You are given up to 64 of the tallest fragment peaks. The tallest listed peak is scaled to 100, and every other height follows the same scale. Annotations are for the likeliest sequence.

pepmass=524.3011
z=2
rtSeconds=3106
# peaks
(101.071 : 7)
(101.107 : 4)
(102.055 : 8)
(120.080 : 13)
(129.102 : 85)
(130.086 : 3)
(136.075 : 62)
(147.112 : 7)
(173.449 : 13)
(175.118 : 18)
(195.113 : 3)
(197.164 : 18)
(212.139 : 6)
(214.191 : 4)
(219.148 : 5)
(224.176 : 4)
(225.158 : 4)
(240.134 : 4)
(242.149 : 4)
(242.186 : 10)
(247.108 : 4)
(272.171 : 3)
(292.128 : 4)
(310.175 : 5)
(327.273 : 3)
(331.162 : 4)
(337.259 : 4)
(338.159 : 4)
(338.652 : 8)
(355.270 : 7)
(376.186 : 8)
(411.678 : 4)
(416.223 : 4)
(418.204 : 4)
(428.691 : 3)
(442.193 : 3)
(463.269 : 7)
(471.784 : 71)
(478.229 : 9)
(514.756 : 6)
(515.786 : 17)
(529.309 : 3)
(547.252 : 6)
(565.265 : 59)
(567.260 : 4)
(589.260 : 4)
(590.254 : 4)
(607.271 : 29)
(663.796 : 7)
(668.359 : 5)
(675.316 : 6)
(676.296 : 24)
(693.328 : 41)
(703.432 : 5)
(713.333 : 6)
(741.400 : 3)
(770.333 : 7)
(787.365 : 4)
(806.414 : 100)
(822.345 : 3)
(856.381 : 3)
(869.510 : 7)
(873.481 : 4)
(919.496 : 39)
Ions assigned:
- 806.414: y6
- 565.265: y4
- 693.328: y5
- 919.496: y7
- 676.296: y5-NH3
- 175.118: y1
- 515.786: precursor-NH3^2+
- 120.080: immonium F
- 242.186: b2
- 338.652: y5-NH3^2+
- 101.071: immonium Q
- 355.270: b3
- 675.316: y5-H2O
- 225.158: b2-NH3
- 337.259: b3-H2O
- 418.204: y3
- 214.191: a2
- 224.176: b2-H2O
- 101.107: a1
- 873.481: b7
- 242.149: IQ internal
- 338.159: y5-H2O^2+
- 327.273: a3
Sequences that fit: {"KIIQFQDR": 0.99}
Modifications: none; Mass error: +0.4 ppm; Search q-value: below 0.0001; Residues whose order the peaks leave open: Q6-D7

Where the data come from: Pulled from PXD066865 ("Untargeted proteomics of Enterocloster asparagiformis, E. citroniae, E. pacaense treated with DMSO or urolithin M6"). Digestion of the proteins employed trypsin. Instrument used: Orbitrap Fusion.